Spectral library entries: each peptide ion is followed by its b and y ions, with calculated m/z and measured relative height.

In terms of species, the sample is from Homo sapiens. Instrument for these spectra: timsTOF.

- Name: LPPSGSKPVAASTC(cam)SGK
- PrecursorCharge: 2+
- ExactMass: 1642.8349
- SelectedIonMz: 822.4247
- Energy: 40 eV
m/z;Intensity;assignment
451.197;519;y4
539.282;986;b6
667.377;773;b7
781.351;999;y8
977.472;839;y10
1105.567;546;y11
1433.705;240;y15

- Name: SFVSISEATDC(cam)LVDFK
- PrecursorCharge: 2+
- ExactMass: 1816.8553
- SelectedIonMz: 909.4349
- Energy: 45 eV
m/z;Intensity;assignment
235.108;999;b2
294.181;475;y2
334.176;352;b3
409.208;778;y3
508.277;500;y4
534.292;426;b5
621.361;434;y5
781.391;434;y6
821.404;369;b8
896.418;172;y7
997.466;786;y8
1068.503;590;y9
1284.578;221;y11
1397.662;622;y12
1484.694;172;y13

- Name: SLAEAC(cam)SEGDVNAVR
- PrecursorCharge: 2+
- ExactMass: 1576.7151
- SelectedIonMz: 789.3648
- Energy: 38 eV
m/z;Intensity;assignment
201.123;999;b2
459.267;327;y4
730.384;77;y7
859.427;706;y8
946.459;422;y9
1177.527;577;y11
1377.606;181;y13

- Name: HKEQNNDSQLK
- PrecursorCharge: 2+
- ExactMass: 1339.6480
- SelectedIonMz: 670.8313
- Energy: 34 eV
m/z;Intensity;assignment
395.204;765;b3
475.287;999;y4
637.305;436;b5
866.375;797;b7
953.407;106;b8
1075.501;106;y9
1081.466;287;b9
1194.550;213;b10
1203.596;648;y10

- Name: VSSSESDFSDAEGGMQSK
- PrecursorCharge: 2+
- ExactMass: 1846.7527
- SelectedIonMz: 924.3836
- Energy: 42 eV
m/z;Intensity;assignment
274.140;863;b3
361.172;543;b4
362.203;503;y3
493.244;599;y4
550.265;559;y5
577.246;160;b6
607.287;999;y6
692.273;488;b7
736.329;895;y7
807.367;408;y8
839.342;488;b8
922.393;416;y9
926.374;527;b9
1009.425;527;y10
1156.494;280;y11
1271.521;488;y12
1298.502;655;b13
1358.553;583;y13

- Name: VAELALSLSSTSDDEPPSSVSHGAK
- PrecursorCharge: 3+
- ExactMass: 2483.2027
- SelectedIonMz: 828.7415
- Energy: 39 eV
m/z;Intensity;assignment
275.171;460;y3
300.155;466;b3
483.754;303;y10 2+
484.277;999;b5
684.393;351;b7
685.363;612;y7
757.342;660;y15 2+
797.477;381;b8
844.374;418;y17 2+
869.448;212;y9
944.432;630;y19 2+
966.500;224;y10
1000.974;551;y20 2+
1036.493;497;y21 2+

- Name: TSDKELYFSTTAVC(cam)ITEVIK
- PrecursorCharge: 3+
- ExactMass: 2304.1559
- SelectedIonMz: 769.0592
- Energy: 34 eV
m/z;Intensity;assignment
637.301;869;b11 2+
674.336;617;b6
702.440;374;y6
816.421;539;y14 2+
837.399;721;b7
862.470;999;y7
961.539;78;y8
1032.576;235;y9
1071.499;174;b9

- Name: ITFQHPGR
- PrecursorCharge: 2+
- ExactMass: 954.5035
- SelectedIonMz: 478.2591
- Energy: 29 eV
m/z;Intensity;assignment
329.193;999;y3
466.252;757;y4
490.266;130;b4
594.311;936;y5
627.325;210;b5
741.379;585;y6
842.427;340;y7

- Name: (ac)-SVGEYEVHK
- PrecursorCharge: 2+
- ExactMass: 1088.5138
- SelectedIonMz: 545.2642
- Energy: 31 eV
m/z;Intensity;assignment
229.118;198;b2
286.140;151;b3
415.182;193;b4
675.346;999;y5
804.389;170;y6
806.357;162;b7
861.410;517;y7

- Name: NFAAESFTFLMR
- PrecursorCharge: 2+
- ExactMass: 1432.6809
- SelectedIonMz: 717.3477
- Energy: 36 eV
m/z;Intensity;assignment
262.119;999;b2
333.156;871;b3
404.193;683;b4
419.243;692;y3
566.312;478;y4
667.360;726;y5
814.428;555;y6
901.460;572;y7
1030.503;777;y8
1101.540;700;y9
1172.577;239;y10